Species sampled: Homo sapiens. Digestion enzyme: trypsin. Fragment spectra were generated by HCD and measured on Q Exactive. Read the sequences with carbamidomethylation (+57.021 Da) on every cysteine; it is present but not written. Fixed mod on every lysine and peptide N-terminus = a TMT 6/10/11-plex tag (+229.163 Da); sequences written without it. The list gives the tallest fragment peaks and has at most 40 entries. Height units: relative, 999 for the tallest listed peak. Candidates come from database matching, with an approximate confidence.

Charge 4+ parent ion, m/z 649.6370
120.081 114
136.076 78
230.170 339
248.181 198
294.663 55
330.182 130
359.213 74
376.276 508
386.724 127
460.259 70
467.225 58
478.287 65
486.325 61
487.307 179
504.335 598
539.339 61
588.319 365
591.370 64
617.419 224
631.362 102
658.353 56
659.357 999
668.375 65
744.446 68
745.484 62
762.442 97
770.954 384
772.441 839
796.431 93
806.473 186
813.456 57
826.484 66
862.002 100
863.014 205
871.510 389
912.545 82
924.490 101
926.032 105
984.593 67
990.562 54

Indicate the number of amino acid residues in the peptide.
Residues: 19.

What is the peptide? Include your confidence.
ETQALVLAPTRELAQQIQK (prob. 99%)

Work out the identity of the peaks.
intact tag (230.170) | b(1) (359.213) | y(1) (376.276) | b(2) (460.259) | y(2)-H2O (486.325) | y(2)-NH3 (487.307) | y(2) (504.335) | b(3) (588.319) | y(3) (617.419) | a(4) (631.362) | b(4) (659.357) | PTRELA internal (668.375) | a(5) (744.446) | y(4) (745.484) | y(11)-NH3 2+ (762.442) | y(11) 2+ (770.954) | b(5) (772.441) | y(12) 2+ (806.473) | b(13) 2+ (826.484) | b(14) 2+ (862.002) | y(13) 2+ (863.014) | b(6) (871.510) | y(14) 2+ (912.545) | b(15) 2+ (926.032) | b(7) (984.593)

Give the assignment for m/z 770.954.
m/z 770.954 is identified as y(11) 2+, representing the last 11 residues (PTRELAQQIQK), charge 2+.